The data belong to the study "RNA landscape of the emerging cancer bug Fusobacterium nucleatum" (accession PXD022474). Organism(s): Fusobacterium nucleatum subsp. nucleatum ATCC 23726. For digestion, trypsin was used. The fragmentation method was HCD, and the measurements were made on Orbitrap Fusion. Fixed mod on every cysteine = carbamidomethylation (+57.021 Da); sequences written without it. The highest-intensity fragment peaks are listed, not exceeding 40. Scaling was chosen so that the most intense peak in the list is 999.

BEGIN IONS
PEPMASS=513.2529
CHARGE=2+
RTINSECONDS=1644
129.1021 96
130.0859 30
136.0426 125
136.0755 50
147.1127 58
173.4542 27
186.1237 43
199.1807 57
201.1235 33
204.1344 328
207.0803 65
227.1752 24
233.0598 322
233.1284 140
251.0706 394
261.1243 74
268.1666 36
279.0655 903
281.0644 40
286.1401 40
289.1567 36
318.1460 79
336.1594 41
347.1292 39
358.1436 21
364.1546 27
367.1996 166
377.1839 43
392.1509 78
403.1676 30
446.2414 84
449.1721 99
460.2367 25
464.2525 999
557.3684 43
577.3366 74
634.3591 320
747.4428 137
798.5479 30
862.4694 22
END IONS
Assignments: 147.11: y1 +K, 204.13: y2 +G, 367.20: y3 +Y, 464.25: y4 +P, 577.34: y5 +L, 634.36: y6 +G, 747.44: y7 +L, 862.47: y8 +D, 279.07: b2 +M(diox)D, 392.15: b3 +L, 449.17: b4 +G, 129.10: y1-H2O, 130.09: y1-NH3, 186.12: y2-H2O, 446.24: y4-H2O, 136.04: a1, 251.07: a2, 364.15: a3, 233.13: int(PY-CO), 261.12: int(PY), 268.17: int(GLP), 286.14: int(DLG), 318.15: int(PYG), 136.08: immonium Y
Possible peptides:
1) M(diox)DLGLPYGK (confidence 90%)
Mods: dioxidation on M1
Chemical formula: C45H72N10O15S
Theoretical neutral mass: 1024.4899 Da
Mass error: +1.3 ppm
Explained intensity: 83%
Protein: Acyl-CoA dehydrogenase, C-terminal domain protein (acdA, D5REL3)
Measured neutral mass: 1024.491 Da
Order not fixed by the main ion series: none